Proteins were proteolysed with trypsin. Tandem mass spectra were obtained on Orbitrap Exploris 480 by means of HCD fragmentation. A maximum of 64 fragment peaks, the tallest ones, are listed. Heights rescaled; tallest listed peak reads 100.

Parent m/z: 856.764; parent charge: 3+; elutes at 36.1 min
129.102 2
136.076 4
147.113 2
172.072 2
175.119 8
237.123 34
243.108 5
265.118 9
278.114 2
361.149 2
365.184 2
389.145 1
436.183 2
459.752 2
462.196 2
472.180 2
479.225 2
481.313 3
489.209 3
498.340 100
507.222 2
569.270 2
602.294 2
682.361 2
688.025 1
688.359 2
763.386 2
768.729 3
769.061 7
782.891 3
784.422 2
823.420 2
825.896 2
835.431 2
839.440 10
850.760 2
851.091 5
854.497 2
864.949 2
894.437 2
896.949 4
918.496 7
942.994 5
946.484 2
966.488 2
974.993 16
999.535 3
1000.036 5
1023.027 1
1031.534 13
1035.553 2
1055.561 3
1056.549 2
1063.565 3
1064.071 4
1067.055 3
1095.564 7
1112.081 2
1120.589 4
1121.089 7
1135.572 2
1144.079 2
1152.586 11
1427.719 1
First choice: TYNGALGVDIHEKDHPTILEM[Oxidation]AK, probability 99%
Modified residues: oxidation on M21
Theoretical neutral mass: 2567.2690 Da
Bonds covered: 14 of 22
Residues the ladder does not order: T1-Y2, E12-D14, P16-E20, M21-A22
Ions assigned: y1 +K at 147.113, y3 +M[Oxidation]A at 365.184, y8 at 918.496, y8++ at 459.752, y9 +H at 1055.561, y12 +EKD at 1427.719, y13++ +H at 782.891, y14++ +I at 839.440, y15++ +D at 896.949, y16++ +V at 946.484, y17++ +G at 974.993, y18++ +L at 1031.534, y19++ +A at 1067.055, y20++ +G at 1095.564, y21++ +N at 1152.586, y21+++ at 768.729, b2 +TY at 265.118, b4 +NG at 436.183, b5 +A at 507.222, b15++ at 825.896, y1-H2O at 129.102, y8-CH4SO at 854.497, y15-CH4SO++ at 864.949, y17-CH4SO++ at 942.994, y17-NH3++ at 966.488, y18-CH4SO++ at 999.535, y18-NH3++ at 1023.027, y20-CH4SO++ at 1063.565, y21-CH4SO++ at 1120.589, y21-NH3++ at 1144.079, b3-H2O at 361.149, b5-H2O at 489.209, b6-H2O at 602.294, a2 at 237.123, a5 at 479.225, p-CH4SO+++ at 835.431, p-H2O+++ at 850.760, p-NH3+++ at 851.091, int NG at 172.072, int NGA at 243.108, int YN at 278.114, Imm-Y at 136.076, y21+++ 13C at 769.061, y18-CH4SO++ 13C at 1000.036, y20-CH4SO++ 13C at 1064.071, y21-CH4SO++ 13C at 1121.089